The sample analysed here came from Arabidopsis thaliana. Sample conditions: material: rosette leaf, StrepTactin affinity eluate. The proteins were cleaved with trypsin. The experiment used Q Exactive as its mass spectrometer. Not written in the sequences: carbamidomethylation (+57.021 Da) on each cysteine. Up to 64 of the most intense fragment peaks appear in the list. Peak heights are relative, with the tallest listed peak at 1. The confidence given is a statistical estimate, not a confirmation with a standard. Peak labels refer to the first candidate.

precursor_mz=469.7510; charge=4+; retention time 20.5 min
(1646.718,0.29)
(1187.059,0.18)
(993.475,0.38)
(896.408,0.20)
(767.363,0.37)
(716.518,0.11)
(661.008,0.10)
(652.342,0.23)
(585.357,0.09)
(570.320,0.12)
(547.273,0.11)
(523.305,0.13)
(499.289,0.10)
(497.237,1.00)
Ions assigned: {"y4": 523.305, "y5": 652.342, "y6": 767.363, "y7": 896.408, "y8": 993.475, "y8++": 497.237, "b5": 585.357, "int. KEIQ": 499.289}
Proposed peptides:
1. TLKEIQAVPEDEGYRK: good
Chemical formula: C82H134N22O28; Theoretical neutral mass: 1874.9738 Da; Explained intensity: 73%; Bonds covered: 6 of 15; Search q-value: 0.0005